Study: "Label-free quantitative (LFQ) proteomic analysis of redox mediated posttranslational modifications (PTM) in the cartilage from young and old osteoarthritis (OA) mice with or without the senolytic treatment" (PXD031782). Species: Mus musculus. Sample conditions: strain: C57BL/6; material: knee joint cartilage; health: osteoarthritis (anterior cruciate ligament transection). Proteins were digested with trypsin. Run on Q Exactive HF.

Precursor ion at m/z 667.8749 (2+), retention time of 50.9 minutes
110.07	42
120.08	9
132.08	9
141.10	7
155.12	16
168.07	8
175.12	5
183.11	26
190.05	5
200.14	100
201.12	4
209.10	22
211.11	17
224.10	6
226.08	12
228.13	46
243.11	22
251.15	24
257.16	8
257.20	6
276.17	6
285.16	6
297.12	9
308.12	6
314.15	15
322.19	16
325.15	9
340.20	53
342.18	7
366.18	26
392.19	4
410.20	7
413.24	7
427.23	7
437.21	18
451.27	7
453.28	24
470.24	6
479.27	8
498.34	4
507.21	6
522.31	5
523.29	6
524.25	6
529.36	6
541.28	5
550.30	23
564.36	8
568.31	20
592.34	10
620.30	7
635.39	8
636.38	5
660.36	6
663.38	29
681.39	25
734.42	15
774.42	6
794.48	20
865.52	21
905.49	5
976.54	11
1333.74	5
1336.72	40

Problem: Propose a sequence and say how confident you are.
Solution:
* NLNQALLDLHAL	99%

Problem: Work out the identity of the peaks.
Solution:
ion	m/z
immonium H	110.07
a2	200.14
internal HA	209.10
b2-NH3	211.11
b2	228.13
internal NQ	243.11
internal LH	251.15
internal NQA	314.15
y3-H2O	322.19
b3-NH3	325.15
y3	340.20
b3	342.18
internal DLH	366.18
internal ALLD	413.24
internal LNQA	427.23
internal DLHA	437.21
y4	453.28
b4	470.24
b5-NH3	524.25
b5	541.28
y5-H2O	550.30
y5	568.31
y6-H2O	663.38
y6	681.39
y7	794.48
y8	865.52
y9-NH3	976.54

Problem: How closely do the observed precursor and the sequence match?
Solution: Compared with the calculated m/z (667.8750), the error amounts to -0.1 ppm.